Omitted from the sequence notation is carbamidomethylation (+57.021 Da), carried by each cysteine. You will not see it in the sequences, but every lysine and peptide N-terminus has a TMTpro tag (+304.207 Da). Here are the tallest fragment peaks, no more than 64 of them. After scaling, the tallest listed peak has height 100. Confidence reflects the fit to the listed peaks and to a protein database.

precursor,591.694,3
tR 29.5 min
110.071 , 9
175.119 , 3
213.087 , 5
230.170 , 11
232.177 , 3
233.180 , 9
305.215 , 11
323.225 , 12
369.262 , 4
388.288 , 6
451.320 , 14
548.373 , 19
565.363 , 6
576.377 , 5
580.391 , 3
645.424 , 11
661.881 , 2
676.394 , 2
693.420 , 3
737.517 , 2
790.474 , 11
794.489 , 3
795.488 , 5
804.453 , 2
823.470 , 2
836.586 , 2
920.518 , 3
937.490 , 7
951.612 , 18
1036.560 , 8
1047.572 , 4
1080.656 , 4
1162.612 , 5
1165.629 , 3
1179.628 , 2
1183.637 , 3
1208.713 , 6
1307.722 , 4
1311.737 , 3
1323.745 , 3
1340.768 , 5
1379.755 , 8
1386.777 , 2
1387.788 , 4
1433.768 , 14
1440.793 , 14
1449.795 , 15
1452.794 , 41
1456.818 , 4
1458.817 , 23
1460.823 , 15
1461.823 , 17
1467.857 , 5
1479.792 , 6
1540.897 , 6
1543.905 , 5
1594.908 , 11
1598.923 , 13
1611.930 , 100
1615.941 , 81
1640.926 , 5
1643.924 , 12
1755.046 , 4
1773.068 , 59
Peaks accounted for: 451.320 y1+ | 565.363 y2+ | 693.420 y3+ | 937.490 y5+ | 1036.560 y6+ | 737.517 b1+ | 369.262 b1++ | 836.586 b2+ | 951.612 b3+ | 1080.656 b4+ | 1208.713 b5+ | 661.881 b6++ | 676.394 y3-NH3+ | 804.453 y4-H2O+ | 1773.068 prec+ | 305.215 cleaved tag
Interpretation: KVDEQNK
ID confidence: good
Modified residues: only the fixed ones
Molecular formula: C59[13C]21H136N14[15N]6O23
Monoisotopic mass: 1772.0614 Da
Bond coverage: 6 of 6
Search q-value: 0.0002
Species: Rattus norvegicus
Precursor neutral mass: 1772.060 Da
Order not shown by the fragments: none

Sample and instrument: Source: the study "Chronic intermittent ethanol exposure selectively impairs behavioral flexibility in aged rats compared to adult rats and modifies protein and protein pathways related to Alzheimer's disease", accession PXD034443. Sample source (organism): Rattus norvegicus. The sample: material: hippocampus; time: aged (70 weeks old at start); tmt mix: ethanol gavage and water gavage rats; fraction: 6. The proteins were cleaved with trypsin. Spectra from Q Exactive HF.